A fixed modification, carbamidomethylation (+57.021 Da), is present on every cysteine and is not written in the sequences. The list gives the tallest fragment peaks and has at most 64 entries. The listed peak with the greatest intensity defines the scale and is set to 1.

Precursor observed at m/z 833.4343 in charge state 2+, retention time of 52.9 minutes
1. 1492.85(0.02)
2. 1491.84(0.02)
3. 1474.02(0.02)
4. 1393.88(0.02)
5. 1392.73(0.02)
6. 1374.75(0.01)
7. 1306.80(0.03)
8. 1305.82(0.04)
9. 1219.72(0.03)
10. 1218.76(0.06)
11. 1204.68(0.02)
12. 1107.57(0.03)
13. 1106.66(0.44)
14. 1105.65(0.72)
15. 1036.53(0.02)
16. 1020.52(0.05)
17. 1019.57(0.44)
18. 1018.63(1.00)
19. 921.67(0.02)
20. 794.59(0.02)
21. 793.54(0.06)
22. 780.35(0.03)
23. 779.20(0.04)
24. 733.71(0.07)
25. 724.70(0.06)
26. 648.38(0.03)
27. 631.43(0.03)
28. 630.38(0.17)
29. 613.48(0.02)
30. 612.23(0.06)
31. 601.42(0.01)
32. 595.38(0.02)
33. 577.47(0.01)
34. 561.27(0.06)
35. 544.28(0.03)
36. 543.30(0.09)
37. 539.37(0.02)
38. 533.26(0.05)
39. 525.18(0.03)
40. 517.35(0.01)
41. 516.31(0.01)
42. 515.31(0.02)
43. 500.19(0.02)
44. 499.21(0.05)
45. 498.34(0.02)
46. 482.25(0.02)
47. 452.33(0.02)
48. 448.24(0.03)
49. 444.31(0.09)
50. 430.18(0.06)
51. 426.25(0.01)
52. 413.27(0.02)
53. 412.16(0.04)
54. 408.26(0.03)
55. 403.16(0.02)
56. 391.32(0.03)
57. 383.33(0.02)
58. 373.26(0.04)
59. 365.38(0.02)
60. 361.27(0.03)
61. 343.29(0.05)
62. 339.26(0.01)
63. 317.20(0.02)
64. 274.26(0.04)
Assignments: {"y2": 274.26, "b3-H2O": 343.29, "b3": 361.27, "y3": 373.26, "b4-H2O": 430.18, "y4": 444.31, "b4": 448.24, "y8-H2O^2+": 452.33, "a5": 533.26, "b5-H2O": 543.30, "b5-H2O isotope": 544.28, "b5": 561.27, "b6-H2O or y6": 630.38, "b6": 648.38, "y7": 793.54, "y7 isotope": 794.59, "y8": 921.67, "y9": 1018.63, "y9 isotope": 1019.57, "b9": 1036.53, "y10": 1105.65, "y10 isotope": 1106.66, "y11": 1218.76, "y11 isotope": 1219.72, "y12": 1305.82, "y12 isotope": 1306.80, "b13-H2O": 1374.75, "b13": 1392.73, "b13 isotope": 1393.88, "b14": 1491.84, "b14 isotope": 1492.85}
Peptide: LSCSLSPQYSVAVVR
Match probability: 99%
Could also be: none close
Molecular formula: C72H120N20O23S
Mass error: -0.9 ppm
Explained intensity: 81%
Backbone bonds with an ion: 11 of 14
Taxon: Sus scrofa
Observed mass: 1664.854 Da
Residues whose order the peaks leave open: L1-C3, S10-V11

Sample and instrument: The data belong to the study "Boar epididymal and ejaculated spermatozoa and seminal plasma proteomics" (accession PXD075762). The sample was obtained from Sus scrofa domesticus. Experimental condition: strain: Pietrain; material: ejaculated spermatozoa; health: mature fertile; fraction: gel band 3; extract: SDS extraction, SDS-PAGE in-gel tryptic digest. Digestion of the proteins employed trypsin. The fragmentation method was CID, and the measurements were made on LTQ Orbitrap Velos. Expect fragment mass errors of up to 0.5 m/z.